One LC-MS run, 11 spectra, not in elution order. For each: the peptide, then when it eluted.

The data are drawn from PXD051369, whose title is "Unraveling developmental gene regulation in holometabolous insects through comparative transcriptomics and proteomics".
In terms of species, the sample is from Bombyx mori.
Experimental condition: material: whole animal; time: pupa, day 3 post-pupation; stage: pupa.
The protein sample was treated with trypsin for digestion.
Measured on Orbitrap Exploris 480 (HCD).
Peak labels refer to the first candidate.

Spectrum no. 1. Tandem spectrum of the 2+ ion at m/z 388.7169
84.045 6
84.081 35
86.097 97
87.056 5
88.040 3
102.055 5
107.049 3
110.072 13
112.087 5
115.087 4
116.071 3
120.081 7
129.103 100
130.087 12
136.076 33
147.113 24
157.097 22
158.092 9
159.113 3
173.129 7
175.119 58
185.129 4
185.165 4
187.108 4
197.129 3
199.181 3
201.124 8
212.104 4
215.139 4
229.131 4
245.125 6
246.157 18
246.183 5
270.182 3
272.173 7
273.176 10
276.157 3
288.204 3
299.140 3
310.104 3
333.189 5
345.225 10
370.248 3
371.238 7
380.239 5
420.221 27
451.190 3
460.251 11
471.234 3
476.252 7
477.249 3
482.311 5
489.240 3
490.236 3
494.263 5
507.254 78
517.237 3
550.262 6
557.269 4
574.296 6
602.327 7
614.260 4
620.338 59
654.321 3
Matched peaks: 86.097 is Imm-L/I; 112.087 is Imm-R-NH3; 129.103 is a2; 157.097 is b2; 158.092 is y1-NH3; 173.129 is LS-CO internal; 175.119 is y1; 201.124 is LS internal; 245.125 is y2-NH3; 270.182 is b3; 333.189 is y3; 420.221 is y4; 489.240 is y5-H2O; 507.254 is y5; 602.327 is y6-H2O; 620.338 is y6
Interpretation: GVLSSASR 98%
Apparently also in the isolation window: KTYTPNDVAR, charge 3, m/z 388.87; its peaks: 246.157 is y2; 345.225 is y3; 460.251 is y4; 494.263 is b4; 574.296 is y5
Elution time: 30.4 minutes

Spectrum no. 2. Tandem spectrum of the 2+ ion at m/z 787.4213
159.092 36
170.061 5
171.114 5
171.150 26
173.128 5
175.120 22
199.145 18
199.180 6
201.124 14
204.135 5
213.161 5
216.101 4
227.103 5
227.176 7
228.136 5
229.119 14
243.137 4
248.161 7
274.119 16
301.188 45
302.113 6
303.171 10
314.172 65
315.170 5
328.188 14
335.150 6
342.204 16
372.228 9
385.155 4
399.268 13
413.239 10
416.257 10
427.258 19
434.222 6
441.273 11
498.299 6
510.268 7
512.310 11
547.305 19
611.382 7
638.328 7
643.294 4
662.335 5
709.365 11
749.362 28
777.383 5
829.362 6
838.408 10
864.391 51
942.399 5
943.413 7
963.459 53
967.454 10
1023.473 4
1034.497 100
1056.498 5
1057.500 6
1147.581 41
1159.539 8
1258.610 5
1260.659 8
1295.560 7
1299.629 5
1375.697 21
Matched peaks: 171.114 is AV internal; 171.150 is a2; 175.120 is y1; 199.145 is b2; 199.180 is LL-CO internal; 201.124 is DL-CO internal; 213.161 is IV internal; 227.176 is LL internal; 229.119 is DL internal; 314.172 is b3; 328.188 is VDL internal; 335.150 is y2; 342.204 is DLL internal; 413.239 is DLLA internal; 427.258 is b4; 434.222 is y3; 441.273 is VDLL internal; 547.305 is y4; 611.382 is b6; 662.335 is y5; 749.362 is y6; 864.391 is y7; 963.459 is y8; 1034.497 is y9; 1147.581 is y10; 1260.659 is y11; 1375.697 is y12
Interpretation: VVDLLAVDSDIVC[+57.0215]R 99%
Elution time: 102.0 minutes

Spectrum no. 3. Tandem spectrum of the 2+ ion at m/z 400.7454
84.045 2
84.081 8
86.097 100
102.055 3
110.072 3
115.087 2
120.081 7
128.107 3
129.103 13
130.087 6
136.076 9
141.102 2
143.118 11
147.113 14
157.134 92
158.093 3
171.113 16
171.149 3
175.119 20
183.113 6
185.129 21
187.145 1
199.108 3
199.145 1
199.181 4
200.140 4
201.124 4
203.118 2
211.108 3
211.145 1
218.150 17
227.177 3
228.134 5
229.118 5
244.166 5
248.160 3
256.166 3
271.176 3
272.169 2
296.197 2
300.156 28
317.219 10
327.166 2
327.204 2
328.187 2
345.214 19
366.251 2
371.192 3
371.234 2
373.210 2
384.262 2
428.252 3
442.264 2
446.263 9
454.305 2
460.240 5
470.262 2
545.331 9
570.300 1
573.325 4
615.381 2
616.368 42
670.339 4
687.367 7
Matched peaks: 84.045 is Imm-E-H2O; 84.081 is Imm-K-NH3; 86.097 is Imm-L/I; 102.055 is Imm-E; 129.103 is y1-H2O; 130.087 is y1-NH3; 143.118 is AV-CO internal; 147.113 is y1; 157.134 is a2; 171.113 is AV internal; 185.129 is b2; 200.140 is y2-H2O; 201.124 is y2-NH3; 211.108 is VE-H2O internal; 218.150 is y2; 229.118 is VE internal; 256.166 is b3; 300.156 is AVE internal; 317.219 is y3; 328.187 is VEV internal; 428.252 is y4-H2O; 446.263 is y4; 545.331 is y5; 616.368 is y6
Interpretation: AIAVEVAK 90%
Elution time: 45.7 minutes

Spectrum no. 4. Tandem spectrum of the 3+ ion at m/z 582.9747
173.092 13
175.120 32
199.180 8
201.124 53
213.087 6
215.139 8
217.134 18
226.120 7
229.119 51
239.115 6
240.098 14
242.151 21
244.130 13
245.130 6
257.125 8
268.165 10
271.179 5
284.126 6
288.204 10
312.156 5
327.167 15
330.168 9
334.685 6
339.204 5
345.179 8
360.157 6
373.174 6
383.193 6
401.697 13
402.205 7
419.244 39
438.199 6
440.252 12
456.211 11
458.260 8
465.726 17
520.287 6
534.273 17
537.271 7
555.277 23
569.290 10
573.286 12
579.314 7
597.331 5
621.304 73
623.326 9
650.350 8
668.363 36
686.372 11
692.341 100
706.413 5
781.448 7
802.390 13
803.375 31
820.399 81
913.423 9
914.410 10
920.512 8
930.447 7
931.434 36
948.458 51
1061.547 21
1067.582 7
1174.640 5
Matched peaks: 173.092 is TA internal; 175.120 is y1; 201.124 is a2; 215.139 is TL internal; 226.120 is TAA-H2O internal; 229.119 is b2; 242.151 is LQ internal; 244.130 is TAA internal; 245.130 is ML internal; 257.125 is QQ internal; 271.179 is y2-NH3; 288.204 is y2; 312.156 is b3-H2O; 330.168 is b3; 345.179 is TAAT internal; 360.157 is DML internal; 373.174 is ETAA internal; 383.193 is b4-H2O; 401.697 is y7-H2O²⁺; 419.244 is y3; 465.726 is y8-H2O²⁺; 534.273 is y4; 555.277 is b6-H2O; 573.286 is b6; 621.304 is y5; 668.363 is b7-H2O; 686.372 is b7; 692.341 is y6; 781.448 is b8-H2O; 802.390 is y7-H2O; 803.375 is y7-NH3; 820.399 is y7; 930.447 is y8-H2O; 931.434 is y8-NH3; 948.458 is y8; 1061.547 is y9
Interpretation: VETAATLLQQASDMLR 99%
Elution time: 113.1 minutes

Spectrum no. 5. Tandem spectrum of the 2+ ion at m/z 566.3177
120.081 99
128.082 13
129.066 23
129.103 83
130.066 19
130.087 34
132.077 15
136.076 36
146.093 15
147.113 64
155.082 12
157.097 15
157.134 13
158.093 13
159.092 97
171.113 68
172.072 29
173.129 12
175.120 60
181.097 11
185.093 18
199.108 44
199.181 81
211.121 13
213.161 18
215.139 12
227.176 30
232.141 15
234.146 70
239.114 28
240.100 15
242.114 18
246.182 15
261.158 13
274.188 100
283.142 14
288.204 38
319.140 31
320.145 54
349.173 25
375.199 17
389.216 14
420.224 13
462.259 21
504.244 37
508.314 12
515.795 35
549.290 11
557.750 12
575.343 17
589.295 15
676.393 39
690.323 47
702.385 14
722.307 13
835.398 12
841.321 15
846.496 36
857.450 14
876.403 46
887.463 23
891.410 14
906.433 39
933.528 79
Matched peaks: 129.103 is y1-H2O; 130.087 is y1-NH3; 147.113 is y1; 171.113 is a2; 181.097 is b2-H2O; 199.108 is b2; 234.146 is y2; 242.114 is PSG internal; 349.173 is y3; 462.259 is y4; 515.795 is y10²⁺; 575.343 is y5; 676.393 is y6; 846.496 is y8; 933.528 is y9
Interpretation: TPSGLTLLDSK 99%
Apparently also in the isolation window: QQWWDDVR, charge 2, m/z 566.76; its peaks: 175.120 is y1; 274.188 is y2; 389.216 is y3; 504.244 is y4; 690.323 is y5; 876.403 is y6
Elution time: 74.4 minutes

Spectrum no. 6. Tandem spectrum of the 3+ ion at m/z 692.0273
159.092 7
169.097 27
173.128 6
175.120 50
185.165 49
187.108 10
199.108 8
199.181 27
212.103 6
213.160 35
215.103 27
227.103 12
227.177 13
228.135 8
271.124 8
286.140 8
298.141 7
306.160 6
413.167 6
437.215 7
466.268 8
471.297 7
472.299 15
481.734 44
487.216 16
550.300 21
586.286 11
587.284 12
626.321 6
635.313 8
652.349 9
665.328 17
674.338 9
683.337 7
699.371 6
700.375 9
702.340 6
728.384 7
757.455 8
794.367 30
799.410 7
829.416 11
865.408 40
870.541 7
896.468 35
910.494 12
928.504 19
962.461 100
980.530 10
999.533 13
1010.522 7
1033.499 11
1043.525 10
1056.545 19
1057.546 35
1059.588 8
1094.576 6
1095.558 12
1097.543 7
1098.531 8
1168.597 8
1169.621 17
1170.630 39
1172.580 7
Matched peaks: 175.120 is y1; 199.181 is a2; 227.177 is b2; 298.141 is PAE internal; 413.167 is PAED internal; 437.215 is y3; 481.734 is y8²⁺; 550.300 is y4; 665.328 is y5; 728.384 is b6; 794.367 is y6; 865.408 is y7; 910.494 is b8-H2O; 928.504 is b8; 962.461 is y8; 1033.499 is y9
Interpretation: ILEDKELSLAPAEDLFDR 99%
Apparently also in the isolation window: VDASNPFWTAFK, charge 2, m/z 691.84; its peaks: 215.103 is b2; 286.140 is b3; 466.268 is y4; 487.216 is b5; 652.349 is y5; 896.468 is y7; 1097.543 is y9
Elution time: 101.8 minutes

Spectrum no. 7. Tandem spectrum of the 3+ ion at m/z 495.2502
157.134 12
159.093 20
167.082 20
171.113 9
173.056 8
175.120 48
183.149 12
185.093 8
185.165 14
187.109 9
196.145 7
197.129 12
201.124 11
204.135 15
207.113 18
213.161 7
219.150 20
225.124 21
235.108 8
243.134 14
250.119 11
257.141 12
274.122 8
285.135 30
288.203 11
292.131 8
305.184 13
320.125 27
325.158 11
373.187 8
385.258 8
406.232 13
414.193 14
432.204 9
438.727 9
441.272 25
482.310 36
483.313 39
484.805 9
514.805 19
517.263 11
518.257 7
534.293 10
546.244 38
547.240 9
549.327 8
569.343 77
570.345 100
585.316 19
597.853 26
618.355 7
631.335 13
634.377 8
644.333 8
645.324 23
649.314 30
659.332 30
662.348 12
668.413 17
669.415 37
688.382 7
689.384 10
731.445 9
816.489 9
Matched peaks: 187.109 is y2-NH3; 204.135 is y2; 257.141 is a2; 285.135 is b2; 305.184 is y3; 406.232 is y4; 414.193 is b3-H2O; 432.204 is b3; 517.263 is y5-NH3; 518.257 is y9-NH3²⁺; 534.293 is y5; 546.244 is b4; 631.335 is a5; 644.333 is y6-H2O; 645.324 is y6-NH3; 659.332 is b5; 662.348 is y6
Interpretation: HFFNLYQQTTGK 99%
Apparently also in the isolation window: GDFVSPPLR, charge 2, m/z 494.27; its peaks: 173.056 is b2; 175.120 is y1; 288.203 is y2; 320.125 is b3; 385.258 is y3; 482.310 is y4; 569.343 is y5; 668.413 is y6
Elution time: 67.0 minutes

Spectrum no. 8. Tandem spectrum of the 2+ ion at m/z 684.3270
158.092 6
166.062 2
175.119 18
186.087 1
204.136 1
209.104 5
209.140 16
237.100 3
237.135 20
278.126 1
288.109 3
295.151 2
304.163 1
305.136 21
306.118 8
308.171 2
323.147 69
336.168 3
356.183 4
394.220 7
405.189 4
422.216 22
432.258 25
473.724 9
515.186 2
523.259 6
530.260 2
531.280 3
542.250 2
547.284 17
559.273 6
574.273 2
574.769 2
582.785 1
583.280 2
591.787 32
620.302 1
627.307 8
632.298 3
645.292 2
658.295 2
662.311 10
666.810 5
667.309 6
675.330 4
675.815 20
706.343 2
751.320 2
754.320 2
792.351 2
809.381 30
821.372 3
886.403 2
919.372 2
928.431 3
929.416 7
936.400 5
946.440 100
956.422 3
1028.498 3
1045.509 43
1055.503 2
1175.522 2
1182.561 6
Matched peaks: 158.092 is a2; 175.119 is y1; 186.087 is b2; 209.104 is AH internal; 209.140 is HV-CO internal; 237.135 is HV internal; 295.151 is a3; 304.163 is y2; 305.136 is b3-H2O; 306.118 is b3-NH3; 308.171 is AHV internal; 323.147 is b3; 394.220 is a4; 422.216 is b4; 432.258 is y3; 473.724 is y7²⁺; 515.186 is HFDD internal; 523.259 is y8²⁺; 530.260 is y4-NH3; 531.280 is a5; 542.250 is b5-NH3; 547.284 is y4; 559.273 is b5; 582.785 is y9-H2O²⁺; 583.280 is y9-NH3²⁺; 591.787 is y9²⁺; 627.307 is y10²⁺; 662.311 is y5; 675.815 is precursor-NH3²⁺; 706.343 is b6; 792.351 is y6-NH3; 809.381 is y6; 821.372 is b7; 919.372 is b8-NH3; 928.431 is y7-H2O; 929.416 is y7-NH3; 936.400 is b8; 946.440 is y7; 1045.509 is y8; 1175.522 is b10-H2O; 1182.561 is y9
Interpretation: NAHVHFDDKER 99%
Elution time: 21.6 minutes

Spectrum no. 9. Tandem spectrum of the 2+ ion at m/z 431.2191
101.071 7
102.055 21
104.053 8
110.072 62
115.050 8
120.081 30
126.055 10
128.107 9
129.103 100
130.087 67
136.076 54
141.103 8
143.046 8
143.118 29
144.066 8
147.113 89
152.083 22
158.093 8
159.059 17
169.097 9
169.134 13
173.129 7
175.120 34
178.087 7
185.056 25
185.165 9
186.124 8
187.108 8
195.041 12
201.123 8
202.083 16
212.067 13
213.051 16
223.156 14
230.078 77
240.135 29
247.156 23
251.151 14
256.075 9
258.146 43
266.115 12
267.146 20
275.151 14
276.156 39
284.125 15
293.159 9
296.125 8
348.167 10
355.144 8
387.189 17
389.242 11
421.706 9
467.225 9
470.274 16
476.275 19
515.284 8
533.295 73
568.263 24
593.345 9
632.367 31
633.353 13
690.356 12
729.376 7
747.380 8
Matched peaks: 102.055 is Imm-E; 129.103 is y1-H2O; 130.087 is y1-NH3; 147.113 is y1; 173.129 is SL-CO internal; 201.123 is SL internal; 202.083 is a2; 212.067 is b2-H2O; 213.051 is b2-NH3; 230.078 is b2; 258.146 is y2-H2O; 276.156 is y2; 387.189 is GSLE internal; 389.242 is y3; 476.275 is y4; 515.284 is y5-H2O; 533.295 is y5; 632.367 is y6; 729.376 is y7-NH3
Interpretation: DNVGSLEK 99%
Elution time: 31.7 minutes

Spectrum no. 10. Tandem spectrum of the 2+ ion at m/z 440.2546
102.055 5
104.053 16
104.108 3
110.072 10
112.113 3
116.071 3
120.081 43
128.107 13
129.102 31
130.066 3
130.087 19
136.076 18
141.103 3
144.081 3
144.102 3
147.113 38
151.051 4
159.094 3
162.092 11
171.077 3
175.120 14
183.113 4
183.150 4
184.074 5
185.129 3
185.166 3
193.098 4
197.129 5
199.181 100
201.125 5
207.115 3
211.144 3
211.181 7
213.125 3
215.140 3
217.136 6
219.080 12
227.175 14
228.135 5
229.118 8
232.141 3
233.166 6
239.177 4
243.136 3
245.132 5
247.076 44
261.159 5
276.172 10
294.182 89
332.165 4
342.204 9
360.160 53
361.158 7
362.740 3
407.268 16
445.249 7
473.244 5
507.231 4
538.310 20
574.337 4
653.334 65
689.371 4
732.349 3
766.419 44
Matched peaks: 104.053 is Imm-M; 120.081 is Imm-F; 129.102 is y1-H2O; 130.087 is y1-NH3; 147.113 is y1; 199.181 is a2; 201.125 is LD-CO internal; 217.136 is MI-CO internal; 219.080 is DM-CO internal; 227.175 is b2; 229.118 is LD internal; 233.166 is IF-CO internal; 245.132 is MI internal; 247.076 is DM internal; 261.159 is IF internal; 276.172 is y2-H2O; 294.182 is y2; 342.204 is b3; 360.160 is LDM internal; 407.268 is y3; 445.249 is a4; 473.244 is b4; 507.231 is DMIF internal; 538.310 is y4; 653.334 is y5; 766.419 is y6
Interpretation: LLDMIFK 99%
Elution time: 98.3 minutes

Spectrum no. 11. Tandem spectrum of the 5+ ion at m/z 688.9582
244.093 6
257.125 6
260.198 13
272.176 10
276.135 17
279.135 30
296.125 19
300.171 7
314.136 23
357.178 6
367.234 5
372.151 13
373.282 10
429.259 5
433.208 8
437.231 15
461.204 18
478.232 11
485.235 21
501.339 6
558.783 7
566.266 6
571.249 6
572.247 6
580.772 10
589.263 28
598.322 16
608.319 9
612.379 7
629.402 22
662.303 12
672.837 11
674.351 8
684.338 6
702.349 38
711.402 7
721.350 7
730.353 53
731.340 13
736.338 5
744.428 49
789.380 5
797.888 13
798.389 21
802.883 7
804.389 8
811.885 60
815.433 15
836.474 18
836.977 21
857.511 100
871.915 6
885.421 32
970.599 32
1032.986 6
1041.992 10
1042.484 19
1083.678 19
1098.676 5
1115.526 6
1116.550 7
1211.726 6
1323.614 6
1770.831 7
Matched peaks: 244.093 is DQ internal; 257.125 is QQ internal; 260.198 is y2; 272.176 is a2; 276.135 is FQ internal; 296.125 is PSE-H2O internal; 300.171 is b2; 314.136 is PSE internal; 357.178 is LDQ internal; 372.151 is DQQ internal; 373.282 is y3; 429.259 is y7²⁺; 437.231 is b3; 461.204 is FPSE internal; 485.235 is LDQQ internal; 501.339 is y4; 558.783 is b9²⁺; 566.266 is b4; 589.263 is PSEFQ internal; 608.319 is b10²⁺; 612.379 is y5-NH3; 629.402 is y5; 672.837 is b11²⁺; 702.349 is PSEFQL internal; 721.350 is b12-H2O²⁺; 730.353 is b12²⁺; 744.428 is y6; 802.883 is b13-H2O²⁺; 811.885 is b13²⁺; 836.474 is y14²⁺; 836.977 is y14²⁺+i; 857.511 is y7; 885.421 is b14²⁺; 970.599 is y8; 1032.986 is b17-H2O²⁺; 1041.992 is b17²⁺; 1042.484 is b17²⁺+i; 1083.678 is y9; 1115.526 is b18²⁺; 1116.550 is b9; 1211.726 is y10
Interpretation: LWHEGHKDIVEDYFPSEFQLILDQQIIK 99%
Elution time: 112.3 minutes